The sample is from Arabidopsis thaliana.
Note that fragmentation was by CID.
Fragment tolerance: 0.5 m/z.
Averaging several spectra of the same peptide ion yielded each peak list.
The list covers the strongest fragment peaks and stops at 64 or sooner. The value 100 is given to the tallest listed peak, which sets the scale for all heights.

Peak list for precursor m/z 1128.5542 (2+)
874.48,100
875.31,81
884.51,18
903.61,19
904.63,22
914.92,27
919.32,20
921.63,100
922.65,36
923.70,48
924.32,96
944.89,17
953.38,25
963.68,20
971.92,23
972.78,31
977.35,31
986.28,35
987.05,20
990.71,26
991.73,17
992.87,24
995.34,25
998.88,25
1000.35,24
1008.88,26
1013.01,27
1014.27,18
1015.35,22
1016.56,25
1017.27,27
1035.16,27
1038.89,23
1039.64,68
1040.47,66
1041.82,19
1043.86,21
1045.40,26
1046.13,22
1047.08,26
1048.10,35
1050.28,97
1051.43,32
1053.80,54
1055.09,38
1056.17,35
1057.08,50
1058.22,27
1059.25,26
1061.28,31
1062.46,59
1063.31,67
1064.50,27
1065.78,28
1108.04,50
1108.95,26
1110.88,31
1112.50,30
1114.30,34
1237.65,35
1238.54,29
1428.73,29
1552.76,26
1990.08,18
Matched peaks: 921.63 is y8; 1552.76 is y13; 923.70 is y16 2+; 903.61 is y8-H2O; 904.63 is y8-NH3; 990.71 is y9-H3PO4; 1237.65 is b12-H3PO4; 922.65 is y8 13C; 991.73 is y9-H3PO4 13C; 1238.54 is b12-H3PO4 13C
Proposed peptides:
1. [+28.0313]-ASGS[+79.9663]PPVPVMHS[+79.9663]PPRPVTVK[+28.0313] (confidence 55%)
2. [+28.0313]-AS[+79.9663]GSPPVPVMHS[+79.9663]PPRPVTVK[+28.0313] (confidence 25%)
3. [+28.0313]-AS[+79.9663]GS[+79.9663]PPVPVMHSPPRPVTVK[+28.0313] (confidence 10%)
The site of the modification is ambiguous.
Protein match: SNW/SKI-interacting protein (SKIP, O80653)
Protein positions: 232-251
Species: Arabidopsis thaliana